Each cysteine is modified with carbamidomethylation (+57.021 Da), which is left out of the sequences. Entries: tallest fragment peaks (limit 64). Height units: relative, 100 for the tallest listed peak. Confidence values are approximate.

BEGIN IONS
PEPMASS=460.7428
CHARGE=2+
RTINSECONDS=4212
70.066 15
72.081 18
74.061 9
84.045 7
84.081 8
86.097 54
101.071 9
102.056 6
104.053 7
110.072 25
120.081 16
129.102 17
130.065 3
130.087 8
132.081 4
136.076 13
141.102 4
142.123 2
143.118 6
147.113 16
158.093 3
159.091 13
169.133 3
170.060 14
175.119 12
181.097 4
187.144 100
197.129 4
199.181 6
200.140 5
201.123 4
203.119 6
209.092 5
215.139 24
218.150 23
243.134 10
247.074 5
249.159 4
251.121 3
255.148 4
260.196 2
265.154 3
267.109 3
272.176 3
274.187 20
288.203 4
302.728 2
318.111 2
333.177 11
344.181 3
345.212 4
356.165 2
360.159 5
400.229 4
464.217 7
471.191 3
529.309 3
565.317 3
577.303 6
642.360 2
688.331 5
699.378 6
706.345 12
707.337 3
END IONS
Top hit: TLELMDAK
Probability correct: 0.99
Not ruled out: none found
Mods: none
Precursor mass error: +2.8 ppm
Bonds covered: 6 of 7
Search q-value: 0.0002
Species: Caenorhabditis elegans
Measured neutral mass: 919.471 Da
Fragment assignments: a2 187.14; imm(L/I) 86.10; b2 215.14; y2 218.15; y1-18 129.10; y1 147.11; y6 706.35; y3 333.18; internal LE 243.13; a1 74.06; imm(K-17) 84.08; y1-17 130.09; imm(E-18) 84.05; y4 464.22; imm(M) 104.05; y5 577.30; imm(E) 102.06; y6-18 688.33; internal MD 247.07; y2-18 200.14; internal LMD 360.16; b2-18 197.13; y2-17 201.12; b3 344.18; internal MDA 318.11

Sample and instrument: The study covers Caenorhabditis elegans and Homo sapiens. Protease used: trypsin. Run on Q Exactive HF, fragmented with HCD.